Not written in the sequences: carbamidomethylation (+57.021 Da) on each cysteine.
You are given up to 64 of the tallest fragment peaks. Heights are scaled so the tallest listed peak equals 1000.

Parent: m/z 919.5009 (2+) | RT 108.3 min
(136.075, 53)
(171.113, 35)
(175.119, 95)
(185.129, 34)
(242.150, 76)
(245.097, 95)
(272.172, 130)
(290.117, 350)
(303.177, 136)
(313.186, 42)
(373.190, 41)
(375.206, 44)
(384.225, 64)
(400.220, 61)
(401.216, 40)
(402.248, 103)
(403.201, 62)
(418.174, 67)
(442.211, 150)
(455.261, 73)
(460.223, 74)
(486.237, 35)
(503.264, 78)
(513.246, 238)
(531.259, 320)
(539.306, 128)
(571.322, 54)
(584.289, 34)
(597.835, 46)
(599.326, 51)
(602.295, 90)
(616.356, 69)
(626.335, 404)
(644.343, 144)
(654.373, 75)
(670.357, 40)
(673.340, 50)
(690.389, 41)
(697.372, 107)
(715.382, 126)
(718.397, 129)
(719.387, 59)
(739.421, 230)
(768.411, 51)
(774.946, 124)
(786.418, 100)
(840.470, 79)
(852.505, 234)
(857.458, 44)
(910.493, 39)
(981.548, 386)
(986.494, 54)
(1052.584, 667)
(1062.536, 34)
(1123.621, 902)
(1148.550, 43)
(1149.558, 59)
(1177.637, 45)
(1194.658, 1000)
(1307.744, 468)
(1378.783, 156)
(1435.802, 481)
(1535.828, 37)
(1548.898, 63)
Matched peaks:
| m/z | ion |
|---|---|
| 175.119 | y1 |
| 303.177 | y3 |
| 402.248 | y4 |
| 539.306 | y5 |
| 626.335 | y6 |
| 739.421 | y7 |
| 852.505 | y8 |
| 981.548 | y9 |
| 1052.584 | y10 |
| 1123.621 | y11 |
| 1194.658 | y12 |
| 597.835 | y12²⁺ |
| 1307.744 | y13 |
| 654.373 | y13²⁺ |
| 1378.783 | y14 |
| 1435.802 | y15 |
| 1548.898 | y16 |
| 774.946 | y16²⁺ |
| 840.470 | y17²⁺ |
| 290.117 | b3 |
| 403.201 | b4 |
| 460.223 | b5 |
| 531.259 | b6 |
| 644.343 | b7 |
| 715.382 | b8 |
| 786.418 | b9 |
| 857.458 | b10 |
| 986.494 | b11 |
| 1535.828 | b16 |
| 768.411 | b16²⁺ |
| 1177.637 | y12-NH3 |
| 442.211 | b5-H2O |
| 513.246 | b6-H2O |
| 697.372 | b8-H2O |
| 375.206 | a4 |
| 503.264 | a6 |
| 910.493 | p-H2O²⁺ |
| 171.113 | internal LG |
| 185.129 | internal AL |
| 242.150 | internal LGA |
| 313.186 | internal GALA |
| 373.190 | internal AMLG |
Matches:
1) SAMLGALAAAEIISHVGAR, 0.99
Elemental formula: C79H136N24O24S
Monoisotopic mass: 1836.9880 Da
Explained intensity: 85%
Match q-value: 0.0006
Neutral mass: 1836.987 Da
Order not shown by the fragments: S1-A2, G17-A18

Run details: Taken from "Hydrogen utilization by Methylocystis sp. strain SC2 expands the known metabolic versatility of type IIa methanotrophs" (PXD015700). Sample species: Methylocystis hydrogenophila. The study tests whether the type IIa methanotroph Methylocystis sp. strain SC2 can use hydrogen together with methane to raise biomass and protein yield. Cultures were grown at different CH4/O2 ratios with or without added H2, and their proteomes were compared by label-free proteomics. Experimental condition: strain: SC2; material: cells. Cleaved with trypsin. The instrument used was Q Exactive.